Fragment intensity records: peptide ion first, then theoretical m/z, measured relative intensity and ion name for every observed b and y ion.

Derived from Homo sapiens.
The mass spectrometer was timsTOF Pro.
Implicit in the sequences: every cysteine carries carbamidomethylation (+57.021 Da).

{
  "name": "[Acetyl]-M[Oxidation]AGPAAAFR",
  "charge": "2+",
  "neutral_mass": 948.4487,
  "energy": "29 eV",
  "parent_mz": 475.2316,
  "peaks": {"322.187": [918, "y2"], "535.299": [955, "y5"], "557.239": [657, "b6"], "632.352": [739, "y6"], "689.373": [1000, "y7"]}
}

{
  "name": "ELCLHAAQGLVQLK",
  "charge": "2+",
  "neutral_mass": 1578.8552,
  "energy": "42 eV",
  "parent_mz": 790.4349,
  "peaks": {"403.165": [373, "b3"], "487.324": [546, "y4"], "516.249": [584, "b4"], "653.308": [281, "b5"], "724.345": [670, "b6"], "785.488": [395, "y7"], "795.382": [243, "b7"], "856.525": [395, "y8"], "923.440": [330, "b8"], "927.562": [1000, "y9"], "980.462": [449, "b9"], "1064.621": [260, "y10"], "1093.546": [470, "b10"], "1177.705": [238, "y11"], "1192.614": [270, "b11"]}
}

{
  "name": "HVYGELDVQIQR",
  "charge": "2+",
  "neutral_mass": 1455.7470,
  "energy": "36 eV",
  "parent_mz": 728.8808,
  "peaks": {"237.135": [293, "b2"], "303.178": [171, "y2"], "400.198": [433, "b3"], "416.262": [255, "y3"], "457.219": [394, "b4"], "544.320": [171, "y4"], "586.262": [651, "b5"], "643.389": [507, "y5"], "699.346": [161, "b6"], "758.416": [142, "y6"], "814.373": [310, "b7"], "871.500": [276, "y7"], "913.441": [286, "b8"], "1000.542": [370, "y8"], "1041.500": [322, "b9"], "1057.564": [276, "y9"], "1220.627": [1000, "y10"], "1282.643": [26, "b11"], "1319.695": [389, "y11"]}
}

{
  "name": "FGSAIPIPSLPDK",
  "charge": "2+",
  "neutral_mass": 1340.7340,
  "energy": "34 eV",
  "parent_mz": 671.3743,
  "peaks": {"292.129": [340, "b3"], "359.193": [375, "y3"], "363.166": [421, "b4"], "472.277": [392, "y4"], "476.250": [383, "b5"], "573.303": [400, "b6"], "656.361": [328, "y6"], "686.387": [221, "b7"], "769.445": [166, "y7"], "866.498": [1000, "y8"], "870.472": [298, "b9"], "979.582": [519, "y9"], "1050.619": [255, "y10"]}
}

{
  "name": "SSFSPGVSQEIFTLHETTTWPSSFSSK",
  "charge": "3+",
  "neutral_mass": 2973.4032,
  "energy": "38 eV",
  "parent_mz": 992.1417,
  "peaks": {"322.140": [393, "b3"], "409.172": [628, "b4"], "662.314": [786, "b7"], "739.362": [300, "y7"], "873.920": [707, "b16 2+"], "974.968": [64, "b18 2+"], "984.989": [779, "y17 2+"], "1006.448": [236, "b10"], "1026.489": [579, "y9"], "1113.539": [164, "y19 2+"], "1283.627": [536, "y23 2+"], "1327.624": [1000, "b24 2+"]}
}

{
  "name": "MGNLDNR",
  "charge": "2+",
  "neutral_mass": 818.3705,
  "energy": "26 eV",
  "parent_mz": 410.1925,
  "peaks": {"289.162": [599, "y2"], "404.189": [465, "y3"], "517.273": [655, "y4"], "631.316": [479, "y5"], "688.337": [1000, "y6"]}
}

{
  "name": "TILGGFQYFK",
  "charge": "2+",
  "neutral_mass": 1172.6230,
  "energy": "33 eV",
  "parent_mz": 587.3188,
  "peaks": {"215.139": [1000, "b2"], "294.181": [750, "y2"], "457.245": [991, "y3"], "585.303": [689, "y4"], "589.334": [86, "b6"], "717.393": [715, "b7"], "732.372": [707, "y5"], "789.393": [354, "y6"], "846.414": [845, "y7"], "959.499": [871, "y8"]}
}

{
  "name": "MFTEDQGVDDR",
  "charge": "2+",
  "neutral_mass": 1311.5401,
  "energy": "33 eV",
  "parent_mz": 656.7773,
  "peaks": {"279.116": [585, "b2"], "405.173": [1000, "y3"], "561.263": [904, "y5"], "689.321": [852, "y6"], "752.292": [548, "b6"], "804.348": [563, "y7"], "933.391": [459, "y8"], "1034.438": [733, "y9"], "1181.507": [422, "y10"]}
}

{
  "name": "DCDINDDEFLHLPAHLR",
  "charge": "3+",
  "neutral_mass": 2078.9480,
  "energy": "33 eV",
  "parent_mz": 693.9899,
  "peaks": {"276.065": [215, "b2"], "391.092": [495, "b3"], "425.262": [290, "y3"], "496.299": [133, "y4"], "504.176": [273, "b4"], "552.327": [358, "y9 2+"], "593.352": [659, "y5"], "616.849": [386, "y10 2+"], "618.219": [317, "b5"], "674.362": [331, "y11 2+"], "706.436": [515, "y6"], "731.875": [239, "y12 2+"], "788.897": [297, "y13 2+"], "843.495": [1000, "y7"], "845.439": [331, "y14 2+"], "902.952": [154, "y15 2+"], "953.425": [160, "b16 2+"], "956.579": [215, "y8"], "1103.647": [126, "y9"], "1124.384": [143, "b9"]}
}

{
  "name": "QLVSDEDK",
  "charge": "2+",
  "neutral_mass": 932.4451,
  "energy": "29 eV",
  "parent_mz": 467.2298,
  "peaks": {"262.140": [494, "y2"], "341.218": [551, "b3"], "391.182": [596, "y3"], "506.209": [332, "y4"], "593.241": [1000, "y5"], "692.310": [152, "y6"], "805.394": [567, "y7"]}
}

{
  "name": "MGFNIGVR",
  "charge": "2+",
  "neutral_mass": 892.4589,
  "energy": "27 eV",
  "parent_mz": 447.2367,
  "peaks": {"331.209": [267, "y3"], "444.293": [192, "y4"], "558.336": [171, "y5"], "705.404": [171, "y6"], "762.426": [1000, "y7"]}
}

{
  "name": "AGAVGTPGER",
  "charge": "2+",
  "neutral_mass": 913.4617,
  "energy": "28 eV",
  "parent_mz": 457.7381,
  "peaks": {"304.162": [814, "y2"], "458.236": [1000, "y4"], "554.293": [362, "b7"], "559.283": [417, "y5"], "611.315": [522, "b8"], "715.373": [573, "y7"], "740.357": [292, "b9"], "786.410": [236, "y8"]}
}

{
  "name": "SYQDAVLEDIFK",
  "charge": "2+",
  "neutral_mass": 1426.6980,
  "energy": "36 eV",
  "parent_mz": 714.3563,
  "peaks": {"251.103": [476, "b2"], "294.181": [317, "y2"], "494.188": [630, "b4"], "522.292": [461, "y4"], "565.225": [702, "b5"], "651.335": [774, "y5"], "664.294": [245, "b6"], "764.419": [1000, "y6"], "777.378": [289, "b7"], "863.487": [303, "y7"], "934.524": [298, "y8"], "1049.551": [606, "y9"], "1134.531": [168, "b10"], "1177.610": [332, "y10"]}
}